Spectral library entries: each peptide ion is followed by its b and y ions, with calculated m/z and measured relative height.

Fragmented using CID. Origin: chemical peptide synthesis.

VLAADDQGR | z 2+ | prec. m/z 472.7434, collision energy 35
175.1190: 0.02 "y1"
213.1598: 0.25 "b2"
232.1404: 0.02 "y2"
284.1969: 0.09 "b3"
355.2340: 0.06 "b4"
360.1990: 0.06 "y3"
366.6672: 0.10 "y7++"
423.2092: 0.10 "y8++"
585.2878: 0.03 "b6"
590.2529: 0.19 "y5"
661.2900: 0.22 "y6"
713.3464: 0.01 "b7"
732.3271: 1.00 "y7"
770.3679: 0.01 "b8"
845.4112: 0.02 "y8"

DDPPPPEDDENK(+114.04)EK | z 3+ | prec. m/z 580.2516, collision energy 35
231.0612: 0.07 "b2"
328.1139: 0.01 "b3"
496.2200: 0.01 "y7++"
657.7941: 0.04 "y10++"
706.3204: 0.36 "y11++"
748.3148: 0.01 "b7"
754.8468: 1.00 "y12++"

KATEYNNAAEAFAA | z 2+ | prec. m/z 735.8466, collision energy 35
308.1605: 0.02 "y3"
379.1976: 0.02 "y4"
430.2296: 0.02 "b4"
508.2402: 0.02 "y5"
546.7515: 0.04 "b10++"
579.2773: 0.02 "y6"
582.2700: 0.31 "b11++"
593.2930: 0.03 "b5"
650.3144: 0.02 "y7"
655.8042: 0.45 "b12++"
691.3228: 1.00 "b13++"
707.3359: 0.04 "b6"
764.3574: 0.01 "y8"
821.3788: 0.02 "b7"
878.4003: 0.01 "y9"
892.4159: 0.04 "b8"
963.4531: 0.05 "b9"
1041.4636: 0.02 "y10"
1092.4956: 0.08 "b10"
1163.5327: 0.15 "b11"
1310.6012: 0.03 "b12"

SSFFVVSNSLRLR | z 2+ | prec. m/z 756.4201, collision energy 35
288.2030: 0.24 "y2"
322.1397: 0.46 "b3"
379.7352: 0.05 "y6++"
423.2512: 0.19 "y7++"
444.3041: 0.19 "y3"
469.2082: 0.92 "b4"
472.7854: 0.49 "y8++"
522.3196: 0.38 "y9++"
557.3882: 0.19 "y4"
568.2766: 0.65 "b5"
595.8538: 0.46 "y10++"
612.8222: 0.19 "b11++"
644.4202: 0.32 "y5"
667.3450: 0.70 "b6"
669.3643: 0.59 "b12++"
712.9041: 0.89 "y12++"
845.4952: 0.65 "y7"
868.4199: 0.05 "b8"
944.5636: 0.57 "y8"
955.4520: 0.08 "b9"
1043.6320: 0.19 "y9"
1068.5360: 0.08 "b10"
1190.7004: 0.08 "y10"
1224.6372: 0.51 "b11"
1337.7688: 1.00 "y11"

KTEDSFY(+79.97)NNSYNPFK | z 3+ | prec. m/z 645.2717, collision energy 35
391.2340: 0.11 "y3"
435.2112: 0.02 "y7++"
474.2195: 0.02 "b4"
476.1784: 0.05 "b7++"
492.2327: 0.02 "y8++"
505.2769: 0.07 "y4"
533.1999: 0.05 "b8++"
561.2515: 0.01 "b5"
590.2213: 0.10 "b9++"
613.7476: 0.03 "y9++"
633.7374: 1.00 "b10++"
668.3402: 0.17 "y5"
708.3199: 0.06 "b6"
715.2690: 0.03 "b11++"
755.3723: 0.13 "y6"
772.2905: 0.10 "b12++"
852.8325: 0.02 "y13++"
869.4152: 0.03 "y7"
894.3511: 0.07 "b14++"
951.3495: 0.04 "b7"
983.4581: 0.02 "y8"
1065.3925: 0.02 "b8"

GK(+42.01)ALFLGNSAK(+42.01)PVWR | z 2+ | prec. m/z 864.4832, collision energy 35
299.1714: 0.03 "b3"
361.1983: 0.05 "y2"
412.2554: 0.02 "b4"
557.3195: 1.00 "y4"
559.3239: 0.07 "b5"
672.4079: 0.14 "b6"
715.4012: 0.01 "y12++"
727.4250: 0.16 "y5"
729.4294: 0.04 "b7"
750.9197: 0.02 "y13++"
798.4621: 0.11 "y6"
835.9725: 0.02 "y14++"
843.4723: 0.04 "b8"
885.4941: 0.09 "y7"
930.5043: 0.03 "b9"
999.5370: 0.08 "y8"
1001.5414: 0.06 "b10"
1056.5585: 0.35 "y9"
1169.6426: 0.16 "y10"
1171.6470: 0.51 "b11"
1316.7109: 0.10 "y11"
1367.7682: 0.06 "b13"
1429.7950: 0.03 "y12"
1500.8322: 0.01 "y13"
1553.8475: 0.05 "b14"

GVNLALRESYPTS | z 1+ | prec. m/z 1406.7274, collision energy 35
455.2613: 0.07 "b5"
467.2137: 0.02 "y4"
568.3453: 0.15 "b6"
724.4464: 0.61 "b7"
839.3893: 0.16 "y7"
853.4890: 0.52 "b8"
940.5211: 0.49 "b9"
952.4734: 0.20 "y8"
1023.5106: 0.31 "y9"
1103.5844: 1.00 "b10"
1136.5946: 0.37 "y10"
1200.6372: 0.06 "b11"
1250.6376: 0.23 "y11"
1301.6848: 0.90 "b12"
1349.7059: 0.05 "y12"

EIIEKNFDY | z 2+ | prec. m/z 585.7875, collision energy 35
182.0812: 0.38 "y1"
243.1339: 0.44 "b2"
297.1081: 0.41 "y2"
356.2180: 0.07 "b3"
444.1765: 0.08 "y3"
464.7242: 0.99 "y7++"
485.2606: 0.07 "b4"
495.2505: 0.20 "b8++"
521.2662: 0.03 "y8++"
558.2195: 0.11 "y4"
613.3555: 0.01 "b5"
686.3144: 0.80 "y5"
727.3985: 0.03 "b6"
815.3570: 1.00 "y6"
874.4669: 0.15 "b7"
928.4411: 0.77 "y7"
989.4938: 0.38 "b8"

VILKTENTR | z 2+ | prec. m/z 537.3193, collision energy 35
175.1190: 0.02 "y1"
213.1598: 0.21 "b2"
276.1666: 0.01 "y2"
326.2438: 0.09 "b3"
374.7010: 0.15 "y6++"
390.2096: 0.09 "y3"
431.2431: 0.59 "y7++"
454.3388: 0.03 "b4"
487.7851: 0.17 "y8++"
519.2521: 0.24 "y4"
555.3865: 0.05 "b5"
620.2998: 1.00 "y5"
684.4291: 0.04 "b6"
748.3948: 0.40 "y6"
861.4789: 0.45 "y7"
899.5197: 0.02 "b8"